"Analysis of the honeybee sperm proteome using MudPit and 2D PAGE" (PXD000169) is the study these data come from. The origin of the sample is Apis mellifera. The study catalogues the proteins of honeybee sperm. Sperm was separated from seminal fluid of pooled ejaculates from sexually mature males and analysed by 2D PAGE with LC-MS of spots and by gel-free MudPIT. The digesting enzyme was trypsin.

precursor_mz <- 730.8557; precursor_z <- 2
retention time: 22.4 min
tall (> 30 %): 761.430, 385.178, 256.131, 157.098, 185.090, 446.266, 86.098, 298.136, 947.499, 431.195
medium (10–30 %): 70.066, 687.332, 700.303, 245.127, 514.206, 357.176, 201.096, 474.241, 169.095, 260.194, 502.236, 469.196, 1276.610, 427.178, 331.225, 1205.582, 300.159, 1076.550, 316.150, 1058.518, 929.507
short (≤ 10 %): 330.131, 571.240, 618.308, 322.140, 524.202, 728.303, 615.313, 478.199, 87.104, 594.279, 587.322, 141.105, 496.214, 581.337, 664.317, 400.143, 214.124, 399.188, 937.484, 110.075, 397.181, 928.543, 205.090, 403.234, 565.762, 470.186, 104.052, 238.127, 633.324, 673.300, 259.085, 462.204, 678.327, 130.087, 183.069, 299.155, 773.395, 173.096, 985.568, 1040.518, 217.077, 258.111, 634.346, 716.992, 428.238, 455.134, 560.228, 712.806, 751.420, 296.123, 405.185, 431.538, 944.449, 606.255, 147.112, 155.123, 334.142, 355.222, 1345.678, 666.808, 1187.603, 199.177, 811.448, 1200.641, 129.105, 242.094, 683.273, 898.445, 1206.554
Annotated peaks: {"imm(P)": 70.066, "imm(L/I)": 86.098, "y1-H2O": 129.105, "y1-NH3": 130.087, "int. PA-CO": 141.105, "y1": 147.112, "a2": 157.098, "int. PA": 169.095, "b2": 185.090, "b3-H2O": 238.127, "int. PF": 245.127, "b3": 256.131, "int. ADA": 258.111, "y2": 260.194, "int. PAE": 298.136, "int. DAI": 300.159, "int. AEE": 330.131, "y3": 331.225, "int. FAD": 334.142, "a4": 357.176, "b4": 385.178, "int. PAEE": 427.178, "y4-H2O": 428.238, "int. PFAD": 431.195, "y4": 446.266, "y8^2+": 474.241, "b5-H2O": 496.214, "int. PFADA": 502.236, "b5": 514.206, "y10-H2O^2+": 594.279, "int. PFADAI": 615.313, "y12-H2O^2+": 678.327, "y12^2+": 687.332, "b6": 700.303, "y7": 761.430, "y8-H2O": 929.507, "b8": 944.449, "y8": 947.499, "y9-H2O": 1058.518, "y9": 1076.550, "y10-H2O": 1187.603, "y10": 1205.582, "y11": 1276.610}
Proposed sequence: SPAEEWPFADAIK
Est. probability: 0.99
Elemental formula: C68H97N15O21
Calculated monoisotopic mass: 1459.6983 Da
Mass error: -1.0 ppm
Protein: ES1 protein homolog, mitochondrial (LOC102655882, A0A7M7SSC1)
Species: Apis mellifera
Specificity: one end was not made by the enzyme
Stretches of unproven order: P7-F8